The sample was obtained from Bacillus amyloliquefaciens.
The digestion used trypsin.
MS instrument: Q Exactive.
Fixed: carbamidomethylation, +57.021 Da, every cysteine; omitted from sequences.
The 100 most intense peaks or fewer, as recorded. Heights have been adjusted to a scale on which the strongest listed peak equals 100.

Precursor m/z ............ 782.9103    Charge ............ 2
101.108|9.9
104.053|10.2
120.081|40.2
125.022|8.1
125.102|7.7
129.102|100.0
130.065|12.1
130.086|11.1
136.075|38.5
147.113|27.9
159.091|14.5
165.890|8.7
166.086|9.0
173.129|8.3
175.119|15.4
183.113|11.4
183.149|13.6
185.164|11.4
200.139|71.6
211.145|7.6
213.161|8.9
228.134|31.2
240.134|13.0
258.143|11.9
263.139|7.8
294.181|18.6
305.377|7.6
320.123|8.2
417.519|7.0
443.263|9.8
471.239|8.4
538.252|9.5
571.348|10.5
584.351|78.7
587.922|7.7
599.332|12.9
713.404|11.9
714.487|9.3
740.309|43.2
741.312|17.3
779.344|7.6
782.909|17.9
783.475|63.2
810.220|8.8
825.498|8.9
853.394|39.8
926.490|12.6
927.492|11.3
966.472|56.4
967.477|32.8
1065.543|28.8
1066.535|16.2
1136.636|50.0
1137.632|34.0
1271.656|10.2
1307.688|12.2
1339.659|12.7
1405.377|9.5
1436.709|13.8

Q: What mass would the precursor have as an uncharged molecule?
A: Take the m/z, subtract 1.00728, multiply what remains by 2, and you get 1563.806 Da.

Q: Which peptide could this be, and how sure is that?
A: KEELVLISDDEFK
Confidence: 99%

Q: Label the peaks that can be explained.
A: 101.108 -> a1; 120.081 -> F immonium; 129.102 -> y1-H2O; 130.086 -> y1-NH3; 147.113 -> y1; 240.134 -> b2-H2O; 258.143 -> b2; 294.181 -> y2; 538.252 -> y4; 571.348 -> a5; 599.332 -> b5; 740.309 -> y6; 741.312 -> y6 M+1; 782.909 -> prec++; 825.498 -> b7; 853.394 -> y7; 966.472 -> y8; 967.477 -> y8 M+1; 1065.543 -> y9; 1271.656 -> b11; 1307.688 -> y11; 1436.709 -> y12

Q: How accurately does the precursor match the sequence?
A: Against the calculated m/z of 782.9089, the error is +1.8 ppm.

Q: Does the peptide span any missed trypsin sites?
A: n = 1; after K1.

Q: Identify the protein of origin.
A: Nucleotide-binding protein BKP66_04220 (BKP66_04220, A0AAP7NA24), residues 46 to 58 (not unique: other genes encoding it, 1).

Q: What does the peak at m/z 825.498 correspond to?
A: m/z 825.498 is due to b7, that is, the first 7 residues (KEELVLI), charge 1+.